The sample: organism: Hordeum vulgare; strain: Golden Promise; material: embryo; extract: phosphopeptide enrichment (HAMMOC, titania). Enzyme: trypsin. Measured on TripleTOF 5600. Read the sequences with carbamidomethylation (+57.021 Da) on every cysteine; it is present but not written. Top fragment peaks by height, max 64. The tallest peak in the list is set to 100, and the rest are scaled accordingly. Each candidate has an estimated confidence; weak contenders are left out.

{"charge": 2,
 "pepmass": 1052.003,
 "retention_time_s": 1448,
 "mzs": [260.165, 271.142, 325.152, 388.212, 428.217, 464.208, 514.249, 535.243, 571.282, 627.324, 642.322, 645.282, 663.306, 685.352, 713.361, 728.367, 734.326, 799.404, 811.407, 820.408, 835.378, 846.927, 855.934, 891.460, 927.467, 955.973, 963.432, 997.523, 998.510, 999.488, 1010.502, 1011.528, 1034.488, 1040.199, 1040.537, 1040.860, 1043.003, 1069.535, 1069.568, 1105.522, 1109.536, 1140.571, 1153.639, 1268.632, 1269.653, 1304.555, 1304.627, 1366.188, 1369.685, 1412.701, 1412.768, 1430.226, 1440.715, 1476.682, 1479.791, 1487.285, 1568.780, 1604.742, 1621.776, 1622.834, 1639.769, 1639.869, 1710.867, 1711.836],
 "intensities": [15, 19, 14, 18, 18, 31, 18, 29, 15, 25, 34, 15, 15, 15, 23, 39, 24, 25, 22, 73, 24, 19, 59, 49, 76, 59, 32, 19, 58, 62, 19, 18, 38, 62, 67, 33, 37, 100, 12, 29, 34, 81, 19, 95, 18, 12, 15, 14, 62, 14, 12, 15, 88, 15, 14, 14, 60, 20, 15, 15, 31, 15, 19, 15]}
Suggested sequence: RAAEAQTAQAAAQTAQAAAESS
Est. probability: 0.99
PTMs: none
Monoisotopic mass: 2101.9988 Da
Share of listed intensity explained: 70%
Backbone bonds with an ion: 17 of 21
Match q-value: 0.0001
Fragment annotation:
1069.535 b_11
1268.632 b_13
1440.715 b_15
1140.571 b_12
927.467 b_9
820.408 b_17²⁺
999.488 b_21²⁺
1369.685 b_14
1568.780 b_16
955.973 b_20²⁺
855.934 b_18²⁺
998.510 b_10
891.460 b_19²⁺
728.367 b_7
1034.488 y_11
1043.003 precursor-H2O²⁺
963.432 y_10
464.208 y_5
1105.522 y_12
535.243 y_6
627.324 b_6
799.404 b_8
734.326 y_8
835.378 y_9
811.407 b_17-H2O²⁺
1604.742 y_17
846.927 b_18-H2O²⁺
1710.867 b_18
271.142 int AQA
1304.627 y_14
645.282 y_7-H2O
663.306 y_7
685.352 b_14²⁺
1476.682 y_16
1621.776 b_17-H2O